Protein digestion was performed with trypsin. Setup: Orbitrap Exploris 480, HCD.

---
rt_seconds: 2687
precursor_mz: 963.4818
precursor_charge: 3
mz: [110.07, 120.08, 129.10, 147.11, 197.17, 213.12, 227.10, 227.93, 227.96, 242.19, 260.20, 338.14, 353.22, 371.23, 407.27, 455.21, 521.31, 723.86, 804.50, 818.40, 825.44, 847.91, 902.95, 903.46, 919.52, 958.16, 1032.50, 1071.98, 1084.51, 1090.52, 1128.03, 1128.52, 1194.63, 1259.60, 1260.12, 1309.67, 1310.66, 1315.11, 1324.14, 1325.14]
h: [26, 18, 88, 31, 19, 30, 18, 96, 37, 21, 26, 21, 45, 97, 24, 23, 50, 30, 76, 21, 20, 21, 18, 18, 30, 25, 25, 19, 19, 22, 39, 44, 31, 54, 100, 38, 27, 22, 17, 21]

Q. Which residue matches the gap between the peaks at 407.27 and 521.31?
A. The two peaks differ by 114.04; this matches asparagine (N), residue mass 114.04.

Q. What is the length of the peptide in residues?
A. The peptide is 27 residues long.

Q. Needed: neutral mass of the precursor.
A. Neutral mass: 2887.424 Da; formula: (m/z − 1.00728) × 3.

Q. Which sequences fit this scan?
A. KIEPELDGSDAVTSHDSSTN[+0.9840]GLINFIK
Chance of being right: 98%

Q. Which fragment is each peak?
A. 147.11 [y1]; 260.20 [y2]; 407.27 [y3]; 521.31 [y4]; 804.50 [y7]; 919.52 [y8]; 1194.63 [y11]; 1309.67 [y12]; 723.86 [y13++]; 902.95 [y17++]; 1032.50 [y20++]; 1259.60 [y24++]; 1324.14 [y25++]; 242.19 [b2]; 371.23 [b3]; 825.44 [b7]; 1084.51 [b10]; 847.91 [b16++]; 1128.03 [b22++]; 1315.11 [b25++]; 129.10 [y1-H2O]; 353.22 [b3-H2O]; 227.10 [internal-EP]; 455.21 [internal-PELD]; 110.07 [imm. H]; 120.08 [imm. F]